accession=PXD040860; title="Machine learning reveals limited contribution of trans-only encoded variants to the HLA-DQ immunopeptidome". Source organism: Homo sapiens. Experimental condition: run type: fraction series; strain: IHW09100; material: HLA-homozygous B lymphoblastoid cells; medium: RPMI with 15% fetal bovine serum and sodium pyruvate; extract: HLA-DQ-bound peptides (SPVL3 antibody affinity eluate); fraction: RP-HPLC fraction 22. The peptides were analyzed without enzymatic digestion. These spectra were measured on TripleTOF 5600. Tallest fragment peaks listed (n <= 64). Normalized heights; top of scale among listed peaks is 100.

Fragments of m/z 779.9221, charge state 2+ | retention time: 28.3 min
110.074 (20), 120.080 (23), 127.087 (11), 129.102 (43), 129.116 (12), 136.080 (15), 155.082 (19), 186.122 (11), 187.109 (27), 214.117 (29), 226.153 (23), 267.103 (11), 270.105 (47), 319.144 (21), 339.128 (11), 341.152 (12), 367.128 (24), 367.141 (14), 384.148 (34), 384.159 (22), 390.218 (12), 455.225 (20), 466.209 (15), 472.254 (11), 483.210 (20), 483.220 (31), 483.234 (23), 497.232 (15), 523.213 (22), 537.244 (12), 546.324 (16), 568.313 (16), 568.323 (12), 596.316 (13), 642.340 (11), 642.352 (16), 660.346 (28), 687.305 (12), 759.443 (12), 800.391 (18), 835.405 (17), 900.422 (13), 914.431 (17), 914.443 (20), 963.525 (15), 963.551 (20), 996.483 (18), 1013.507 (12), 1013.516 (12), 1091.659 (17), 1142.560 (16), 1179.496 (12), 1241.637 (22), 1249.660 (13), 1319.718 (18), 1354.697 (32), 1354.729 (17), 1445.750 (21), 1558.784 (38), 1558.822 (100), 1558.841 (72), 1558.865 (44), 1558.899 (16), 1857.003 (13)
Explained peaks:
546.324 → y_5
759.443 → y_7 +NV
963.525 → y_9 +GF
1445.750 → y_14
497.232 → b_5
596.316 → b_6 +V
800.391 → b_8 +GF
914.431 → b_9 +N
1013.507 → b_10 +V
1354.697 → b_13 +KNV
187.109 → y_2-H2O
996.483 → b_10-NH3
568.313 → a_6
1558.822 → precursor
120.080 → immonium F
Best candidate: LPGDNVGFNVKNVSV - 99%
Formula: C69H111N19O22 | Cleavages seen: 7 of 14 | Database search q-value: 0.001 | Measured neutral mass: 1557.830 Da | Residues whose order the peaks leave open: P2-N5, G7-F8, K11-V13, S14-V15